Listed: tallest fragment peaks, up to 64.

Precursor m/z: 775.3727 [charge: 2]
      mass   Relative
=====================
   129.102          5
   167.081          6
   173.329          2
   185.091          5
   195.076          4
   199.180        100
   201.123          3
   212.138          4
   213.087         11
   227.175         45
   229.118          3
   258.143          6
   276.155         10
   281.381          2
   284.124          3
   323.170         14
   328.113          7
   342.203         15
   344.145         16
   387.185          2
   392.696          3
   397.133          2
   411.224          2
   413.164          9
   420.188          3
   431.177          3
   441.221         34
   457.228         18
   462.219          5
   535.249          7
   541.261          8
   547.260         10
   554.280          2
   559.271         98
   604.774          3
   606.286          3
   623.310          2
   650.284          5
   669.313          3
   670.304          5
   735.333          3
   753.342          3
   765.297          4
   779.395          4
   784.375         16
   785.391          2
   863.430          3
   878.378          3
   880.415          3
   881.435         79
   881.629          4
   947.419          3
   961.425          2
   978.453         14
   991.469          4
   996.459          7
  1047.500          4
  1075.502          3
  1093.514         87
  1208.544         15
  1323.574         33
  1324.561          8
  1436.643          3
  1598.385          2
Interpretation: ILDDPS(fo)PPQPGEEK 0.90
Elemental formula: C67H104N16O26
Calculated monoisotopic mass: 1548.7308 Da
Precursor error: +0.1 ppm
Share of listed intensity explained: 89%
Bonds covered: 10 of 13
Organism: Mus musculus
Precursor neutral mass: 1548.731 Da
Order not shown by the fragments: P8-Q9, G11-E12, E13-K14
Peak annotations: 129.102 is y1-H2O; 185.091 is DP-CO internal; 199.180 is a2; 201.123 is LD-CO internal; 213.087 is DP internal; 227.175 is b2; 229.118 is LD internal; 258.143 is y2-H2O; 276.155 is y2; 284.124 is PGE internal; 323.170 is PPQ internal; 328.113 is DDP internal; 342.203 is b3; 344.145 is LDD internal; 387.185 is y3-H2O; 392.696 is y7++; 413.164 is PGEE internal; 441.221 is y8++; 457.228 is b4; 462.219 is y4; 535.249 is PS(fo)PPQ internal; 541.261 is y5-H2O; 547.260 is y10++; 554.280 is b5; 559.271 is y5; 604.774 is y11++; 606.286 is PPQPGE internal; 669.313 is b6; 670.304 is y6-NH3; 784.375 is y7; 881.435 is y8; 978.453 is y9-H2O; 991.469 is b9; 996.459 is y9; 1075.502 is y10-H2O; 1093.514 is y10; 1208.544 is y11; 1323.574 is y12; 1436.643 is y13

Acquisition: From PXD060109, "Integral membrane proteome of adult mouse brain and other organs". Source organism: Mus musculus. Sample conditions: genotype: wild type; material: heart; extract: integral membrane fraction (carbonate-extracted); time: adult. The protein sample was treated with trypsin for digestion.